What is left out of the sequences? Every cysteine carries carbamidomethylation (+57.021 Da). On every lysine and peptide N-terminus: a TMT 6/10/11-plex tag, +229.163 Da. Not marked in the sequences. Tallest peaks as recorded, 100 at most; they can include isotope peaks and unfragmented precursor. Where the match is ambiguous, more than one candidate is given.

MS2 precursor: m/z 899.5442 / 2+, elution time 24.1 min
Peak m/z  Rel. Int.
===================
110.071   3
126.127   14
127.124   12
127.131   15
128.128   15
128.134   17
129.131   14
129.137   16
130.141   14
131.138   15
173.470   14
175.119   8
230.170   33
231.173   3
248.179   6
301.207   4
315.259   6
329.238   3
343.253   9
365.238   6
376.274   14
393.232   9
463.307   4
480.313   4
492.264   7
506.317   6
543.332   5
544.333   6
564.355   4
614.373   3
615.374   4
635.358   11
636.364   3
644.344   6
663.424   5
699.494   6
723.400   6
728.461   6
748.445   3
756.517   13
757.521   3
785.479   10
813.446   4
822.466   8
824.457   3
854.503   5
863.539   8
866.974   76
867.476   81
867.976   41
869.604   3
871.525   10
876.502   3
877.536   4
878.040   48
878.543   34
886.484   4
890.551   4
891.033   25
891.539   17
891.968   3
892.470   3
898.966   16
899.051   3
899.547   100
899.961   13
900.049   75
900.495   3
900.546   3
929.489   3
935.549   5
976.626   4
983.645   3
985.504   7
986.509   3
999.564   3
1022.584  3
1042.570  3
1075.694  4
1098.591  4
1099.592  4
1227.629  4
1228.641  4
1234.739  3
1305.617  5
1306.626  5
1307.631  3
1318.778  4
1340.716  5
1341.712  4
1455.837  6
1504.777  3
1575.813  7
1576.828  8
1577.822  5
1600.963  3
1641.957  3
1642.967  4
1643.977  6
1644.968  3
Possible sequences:
* IHNEVISIVTSK	confident
PTMs: only the fixed ones | Chemical formula: C75[13C]8H142N18[15N]2O23 | Error: -1.5 ppm | Share of listed intensity explained: 45% | Cleavages seen: 10 of 11 | Protein match: Ribosome maturation protein SDO1 (CTHT_0026450, G0S6J6) | Location: 108-119
Peak annotations: 376.274 is y1+, 463.307 is y2+, 564.355 is y3+, 663.424 is y4+, 863.539 is y6+, 976.626 is y7+, 1075.694 is y8+, 1318.778 is y10+, 1455.837 is y11+, 343.253 is b1+, 480.313 is b2+, 723.400 is b4+, 822.466 is b5+, 935.549 is b6+, 1022.584 is b7+, 1234.739 is b9+, 315.259 is a1+, 891.033 is precursor-NH3++, 899.547 is precursor++, 110.071 is imm. H, 230.170 is cleaved tag, 126.127 is reporter, 127.124 is reporter, 127.131 is reporter, 128.128 is reporter, 128.134 is reporter, 129.131 is reporter, 129.137 is reporter, 130.141 is reporter, 131.138 is reporter, 231.173 is cleaved tag isotope, 891.539 is precursor-NH3++ isotope, 900.049 is precursor++ isotope, 900.546 is precursor++ 2nd isotope

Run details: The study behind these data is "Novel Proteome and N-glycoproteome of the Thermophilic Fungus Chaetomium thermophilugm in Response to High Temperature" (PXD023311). Source organism: Thermochaetoides thermophila. Experimental condition: strain: CGMCC 3.17990; material: mycelium; medium: CCM medium; time: 3 days growth; temperature: 30, 50 and 55 °C mixed in one TMT set; fraction: 18. Cleaved with trypsin. Instrument and fragmentation method: Q Exactive Plus, HCD.